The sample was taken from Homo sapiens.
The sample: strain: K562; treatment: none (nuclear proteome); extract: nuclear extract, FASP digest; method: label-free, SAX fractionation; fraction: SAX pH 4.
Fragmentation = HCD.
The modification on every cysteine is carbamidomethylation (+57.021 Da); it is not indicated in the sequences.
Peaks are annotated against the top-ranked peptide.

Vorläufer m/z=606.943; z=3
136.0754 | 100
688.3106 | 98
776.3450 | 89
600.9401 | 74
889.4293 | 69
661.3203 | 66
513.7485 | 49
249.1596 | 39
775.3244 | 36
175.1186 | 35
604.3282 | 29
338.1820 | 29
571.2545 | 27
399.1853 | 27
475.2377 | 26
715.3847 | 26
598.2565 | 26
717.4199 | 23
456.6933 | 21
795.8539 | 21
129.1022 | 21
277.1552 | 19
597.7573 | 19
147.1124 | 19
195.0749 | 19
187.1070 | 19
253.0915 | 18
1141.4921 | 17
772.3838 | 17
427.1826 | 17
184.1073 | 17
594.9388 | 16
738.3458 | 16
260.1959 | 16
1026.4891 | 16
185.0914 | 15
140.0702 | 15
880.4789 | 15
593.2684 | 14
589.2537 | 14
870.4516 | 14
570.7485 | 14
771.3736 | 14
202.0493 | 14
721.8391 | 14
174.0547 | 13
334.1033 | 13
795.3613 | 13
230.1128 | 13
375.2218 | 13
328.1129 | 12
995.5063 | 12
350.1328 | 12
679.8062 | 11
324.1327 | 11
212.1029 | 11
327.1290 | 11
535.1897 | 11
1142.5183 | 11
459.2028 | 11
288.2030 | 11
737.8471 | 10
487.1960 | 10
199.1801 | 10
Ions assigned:
y1	175.1186
y2	338.1820
y3	475.2377
y4	661.3203
y5	776.3450
y6	889.4293
y7	1026.4891
y7++	513.7485
y10++	688.3106
y11++	737.8471
y12++	795.3613
b2	230.1128
b2-H2O	212.1029
b3-H2O	327.1290
b3-NH3	328.1129
b4-NH3	427.1826
b7-H2O	775.3244
b8-H2O++	456.6933
b10-H2O++	570.7485
precursor-H2O+++	600.9401
DH internal	253.0915
YAD internal	350.1328
YADH internal	487.1960
imm. Y	136.0754
y11++ 13C	738.3458
Best candidate: QTDVYADHLDWHYR [confident, 99%]
PTMs: none
From protein: Pre-mRNA cleavage complex 2 protein Pcf11 (PCF11, O94913)
Location: 1354-1367
Species: Homo sapiens
Stretches of unproven order: Q1-T2, Y5-D7